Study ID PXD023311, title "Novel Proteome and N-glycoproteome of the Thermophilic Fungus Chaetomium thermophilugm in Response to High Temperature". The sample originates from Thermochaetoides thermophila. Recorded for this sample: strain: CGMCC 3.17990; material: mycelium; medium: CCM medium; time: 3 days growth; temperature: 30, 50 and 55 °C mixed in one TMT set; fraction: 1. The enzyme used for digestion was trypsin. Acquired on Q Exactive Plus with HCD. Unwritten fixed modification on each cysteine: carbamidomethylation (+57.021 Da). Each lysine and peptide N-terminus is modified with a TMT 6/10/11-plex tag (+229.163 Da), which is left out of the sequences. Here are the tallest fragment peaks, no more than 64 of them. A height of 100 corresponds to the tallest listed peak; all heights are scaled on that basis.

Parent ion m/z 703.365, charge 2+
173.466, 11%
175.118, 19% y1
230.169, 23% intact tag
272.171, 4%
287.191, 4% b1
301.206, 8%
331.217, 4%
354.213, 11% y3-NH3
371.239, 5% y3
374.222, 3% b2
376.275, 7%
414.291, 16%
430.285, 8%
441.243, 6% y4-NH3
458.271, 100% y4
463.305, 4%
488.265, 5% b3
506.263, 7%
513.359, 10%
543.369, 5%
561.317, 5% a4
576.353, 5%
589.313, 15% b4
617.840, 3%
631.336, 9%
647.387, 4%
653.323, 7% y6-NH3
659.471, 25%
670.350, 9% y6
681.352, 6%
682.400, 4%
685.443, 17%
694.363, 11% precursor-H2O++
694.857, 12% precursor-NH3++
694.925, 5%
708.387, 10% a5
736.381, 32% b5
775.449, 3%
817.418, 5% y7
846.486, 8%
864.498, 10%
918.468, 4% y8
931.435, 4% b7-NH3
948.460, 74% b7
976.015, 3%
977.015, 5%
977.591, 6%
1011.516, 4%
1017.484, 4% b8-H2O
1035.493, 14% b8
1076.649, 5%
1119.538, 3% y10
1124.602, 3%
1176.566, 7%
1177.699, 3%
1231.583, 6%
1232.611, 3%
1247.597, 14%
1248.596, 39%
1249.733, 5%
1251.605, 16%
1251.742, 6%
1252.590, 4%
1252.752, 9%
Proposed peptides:
1. GSNTFPDSPVR, probability 99%
Modifications: only the fixed ones
Formula: C58[13C]4H97N16[15N]O20
Theoretical neutral mass: 1404.7200 Da
Intensity explained: 54%
Source protein: Guanine nucleotide exchange factor synembryn-like protein (CTHT_0058870, G0SCZ0)
Protein positions: 284-294
Organism: Chaetomium thermophilum